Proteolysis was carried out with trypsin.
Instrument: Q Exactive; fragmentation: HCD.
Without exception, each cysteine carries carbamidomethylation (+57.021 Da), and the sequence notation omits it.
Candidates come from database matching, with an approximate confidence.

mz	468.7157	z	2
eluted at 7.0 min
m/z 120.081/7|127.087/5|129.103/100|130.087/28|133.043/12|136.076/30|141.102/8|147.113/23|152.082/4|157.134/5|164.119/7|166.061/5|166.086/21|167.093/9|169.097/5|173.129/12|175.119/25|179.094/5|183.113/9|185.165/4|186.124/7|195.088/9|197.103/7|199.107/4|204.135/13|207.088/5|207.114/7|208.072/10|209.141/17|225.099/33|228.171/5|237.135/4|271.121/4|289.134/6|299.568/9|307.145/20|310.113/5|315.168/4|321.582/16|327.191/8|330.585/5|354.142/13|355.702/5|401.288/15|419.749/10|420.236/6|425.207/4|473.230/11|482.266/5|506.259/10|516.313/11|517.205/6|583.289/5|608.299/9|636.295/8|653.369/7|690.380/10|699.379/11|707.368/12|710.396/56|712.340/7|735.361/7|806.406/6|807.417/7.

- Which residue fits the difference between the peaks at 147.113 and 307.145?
  The separation is 160.032, consistent with cysteine (C) with carbamidomethylation at residue mass 160.031.

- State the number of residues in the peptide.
  Residues: 7.

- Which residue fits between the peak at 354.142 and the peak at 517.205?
  With a residue mass of 163.063, tyrosine (Y) matches the gap of 163.063.

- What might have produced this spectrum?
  {"SHEYLCK": "very high"}

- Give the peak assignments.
  129.103 is y1-H2O+, 130.087 is y1-NH3+, 133.043 is C(cam) immonium, 136.076 is Y immonium, 147.113 is y1+, 197.103 is a2+, 207.088 is b2-H2O+, 225.099 is b2+, 289.134 is y2-H2O+, 307.145 is y2+, 354.142 is b3+, 425.207 is y6++, 517.205 is b4+, 583.289 is y4+, 712.340 is y5+

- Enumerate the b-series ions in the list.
  b2, b3 and b4.

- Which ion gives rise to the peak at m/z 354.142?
  m/z: 354.142 | Ion: b3+ | Description: the first 3 residues (SHE), charge 1+

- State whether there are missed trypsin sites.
  Missed cleavages: none.

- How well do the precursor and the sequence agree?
  theoretical_mz=468.7158; error=-0.3 ppm.